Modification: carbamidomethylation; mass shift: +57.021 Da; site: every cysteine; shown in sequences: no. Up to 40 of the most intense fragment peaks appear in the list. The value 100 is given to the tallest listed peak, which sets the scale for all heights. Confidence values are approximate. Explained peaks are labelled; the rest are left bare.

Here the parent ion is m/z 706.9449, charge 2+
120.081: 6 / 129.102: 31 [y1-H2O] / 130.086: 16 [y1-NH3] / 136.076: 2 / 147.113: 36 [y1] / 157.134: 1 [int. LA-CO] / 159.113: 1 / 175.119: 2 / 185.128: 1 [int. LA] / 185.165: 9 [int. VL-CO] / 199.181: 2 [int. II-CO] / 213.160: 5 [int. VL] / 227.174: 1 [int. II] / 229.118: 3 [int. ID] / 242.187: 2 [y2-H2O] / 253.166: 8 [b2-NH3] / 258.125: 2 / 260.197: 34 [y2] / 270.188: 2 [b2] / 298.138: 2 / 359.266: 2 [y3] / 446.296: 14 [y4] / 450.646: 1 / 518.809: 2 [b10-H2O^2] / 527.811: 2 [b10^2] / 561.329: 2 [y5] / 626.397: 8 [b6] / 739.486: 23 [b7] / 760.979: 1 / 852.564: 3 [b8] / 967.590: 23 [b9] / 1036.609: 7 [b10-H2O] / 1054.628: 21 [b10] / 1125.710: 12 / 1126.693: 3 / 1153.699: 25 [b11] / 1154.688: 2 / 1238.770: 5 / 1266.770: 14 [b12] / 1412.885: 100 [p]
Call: LRATLAIIDSVLK
Estimated confidence: 0.99
Modifications: none | Elemental formula: C64H117N17O18 | Precursor mass error: -0.7 ppm | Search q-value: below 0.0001 | Protein match: Uncharacterized protein (NVIE_023310, A0A060HJ35) | Species: Nitrososphaera viennensis | Stretches of unproven order: L1-R2, A3-A6

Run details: The sample under study is from Nitrososphaera viennensis EN76. Conditions of this sample: strain: EN76; material: cells; treatment: copper limitation (TETA chelator); time: 13 days; extract: TRIzol protein extract. Peptides were generated by digestion with trypsin. The experiment used Q Exactive Plus as its mass spectrometer. Where isotope peaks gave a fragment's charge, it was converted to its singly charged m/z.